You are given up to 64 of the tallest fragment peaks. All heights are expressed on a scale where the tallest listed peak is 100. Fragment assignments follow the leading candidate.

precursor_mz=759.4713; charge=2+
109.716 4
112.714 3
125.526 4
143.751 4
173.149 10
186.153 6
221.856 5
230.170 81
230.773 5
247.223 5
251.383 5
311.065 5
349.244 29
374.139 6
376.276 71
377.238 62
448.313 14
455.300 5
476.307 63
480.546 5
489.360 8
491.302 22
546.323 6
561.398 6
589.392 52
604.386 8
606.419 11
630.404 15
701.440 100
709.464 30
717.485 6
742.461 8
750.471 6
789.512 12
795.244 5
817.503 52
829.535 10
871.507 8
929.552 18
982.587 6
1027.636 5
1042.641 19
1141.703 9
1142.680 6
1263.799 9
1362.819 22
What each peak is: {"y1": 376.28, "y2": 491.30, "y3": 604.39, "y4": 701.44, "y5": 929.55, "y6": 1042.64, "y7": 1141.70, "b1": 377.24, "b2": 476.31, "b3": 589.39, "b4": 817.50, "b6": 1027.64, "a1": 349.24, "a2": 448.31, "a3": 561.40, "a4": 789.51, "p-H2O^2": 750.47, "intact tag": 230.17}
Top hit: [TMT6plex]-FVIK[Succinyl]PIDK[TMT6plex]
Match confidence: 90%
PTMs: a TMT 6/10/11-plex tag on the N-terminus, succinylation on K4 and a TMT 6/10/11-plex tag on K8
Molecular formula: C67[13C]8H122N12[15N]2O18
Error: +0.6 ppm
Bonds covered: 7 of 7
Residues the ladder does not order: none

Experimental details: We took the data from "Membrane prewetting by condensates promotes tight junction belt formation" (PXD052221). The biological source of the sample is Canis lupus familiaris. Sample details: strain: MDCK-II. The peptides result from digestion with trypsin. Note that the instrument was Orbitrap Fusion Lumos.